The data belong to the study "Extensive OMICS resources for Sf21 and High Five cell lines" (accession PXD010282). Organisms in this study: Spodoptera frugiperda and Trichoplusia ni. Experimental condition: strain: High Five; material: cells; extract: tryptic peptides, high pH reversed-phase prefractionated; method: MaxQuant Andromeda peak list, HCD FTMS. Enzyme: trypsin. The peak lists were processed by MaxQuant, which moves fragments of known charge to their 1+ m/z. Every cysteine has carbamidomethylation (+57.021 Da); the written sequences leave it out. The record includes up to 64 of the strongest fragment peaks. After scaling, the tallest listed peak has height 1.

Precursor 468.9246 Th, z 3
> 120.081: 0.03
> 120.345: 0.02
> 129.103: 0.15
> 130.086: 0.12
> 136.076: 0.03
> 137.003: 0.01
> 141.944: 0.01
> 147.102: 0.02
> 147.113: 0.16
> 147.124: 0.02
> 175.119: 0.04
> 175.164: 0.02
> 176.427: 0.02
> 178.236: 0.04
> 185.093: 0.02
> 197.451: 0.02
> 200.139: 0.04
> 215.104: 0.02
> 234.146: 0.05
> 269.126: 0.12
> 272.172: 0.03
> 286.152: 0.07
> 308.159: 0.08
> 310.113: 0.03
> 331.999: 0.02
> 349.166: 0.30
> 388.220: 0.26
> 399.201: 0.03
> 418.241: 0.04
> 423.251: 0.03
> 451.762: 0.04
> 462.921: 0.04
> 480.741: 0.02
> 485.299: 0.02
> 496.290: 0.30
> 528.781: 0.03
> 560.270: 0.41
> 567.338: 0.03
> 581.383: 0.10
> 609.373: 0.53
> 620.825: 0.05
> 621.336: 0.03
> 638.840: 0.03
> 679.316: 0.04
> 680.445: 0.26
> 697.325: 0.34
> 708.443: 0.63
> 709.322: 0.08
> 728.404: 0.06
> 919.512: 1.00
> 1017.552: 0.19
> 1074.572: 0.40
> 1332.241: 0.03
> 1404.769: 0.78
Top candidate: ERPLIVHGN(+0.98)GPSK, 98%
Chemical formula: C61H101N19O19 | Calculated mass: 1403.7521 Da | Matched intensity: 73% | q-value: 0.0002 | Observed mass: 1403.752 Da
Labelled peaks:
y1	147.11
y2	234.15
y4	388.22
y6	560.27
y7	697.33
y7++	349.17
b2	286.15
b4	496.29
b5	609.37
b6	708.44
b7++	423.25
b8++	451.76
b9	1017.55
b10	1074.57
y1-H2O	129.10
y1-NH3	130.09
y7-H2O	679.32
b2-NH3	269.13
b10-H2O++	528.78
b12-H2O++	620.83
a6	680.45
prec-H2O+++	462.92
prec	1404.77
internal-PS	185.09
internal-HGN(+0.98)	310.11